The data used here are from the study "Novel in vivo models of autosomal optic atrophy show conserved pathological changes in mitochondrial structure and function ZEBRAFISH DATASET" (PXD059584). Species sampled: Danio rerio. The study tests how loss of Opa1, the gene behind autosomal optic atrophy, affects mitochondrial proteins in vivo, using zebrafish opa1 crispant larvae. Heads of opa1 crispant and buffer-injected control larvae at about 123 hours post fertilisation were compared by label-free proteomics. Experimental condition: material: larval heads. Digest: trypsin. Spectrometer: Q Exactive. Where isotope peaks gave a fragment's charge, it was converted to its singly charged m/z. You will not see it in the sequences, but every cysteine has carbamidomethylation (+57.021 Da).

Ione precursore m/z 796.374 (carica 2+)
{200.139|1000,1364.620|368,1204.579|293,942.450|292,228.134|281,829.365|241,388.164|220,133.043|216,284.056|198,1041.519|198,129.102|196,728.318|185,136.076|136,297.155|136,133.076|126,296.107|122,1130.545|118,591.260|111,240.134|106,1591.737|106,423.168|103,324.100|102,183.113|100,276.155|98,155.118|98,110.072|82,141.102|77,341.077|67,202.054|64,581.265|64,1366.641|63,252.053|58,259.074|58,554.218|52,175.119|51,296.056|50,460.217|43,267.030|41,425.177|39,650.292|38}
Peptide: NICYVITHGEEKE
Estimated probability: 99%
Modifications: only the fixed ones
Elemental formula: C68H106N18O24S
Theoretical neutral mass: 1590.7348 Da
Explained intensity: 71%
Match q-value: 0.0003
Observed mass: 1590.733 Da
Peptide ends: one end was not made by the enzyme
Residues whose order the peaks leave open: N1-I2, G9-E11, K12-E13
Peak annotations:
- H immonium, 110.072
- C(cam) immonium, 133.043
- Y immonium, 136.076
- a2, 200.139
- b2, 228.134
- y2, 276.155
- int CY-CO, 296.107
- int CY, 324.100
- b3, 388.164
- int CYV, 423.168
- int THGE, 425.177
- y5, 591.260
- b5, 650.292
- y6, 728.318
- y7, 829.365
- y8, 942.450
- y9, 1041.519
- y10, 1204.579
- y11, 1364.620
- parent, 1591.737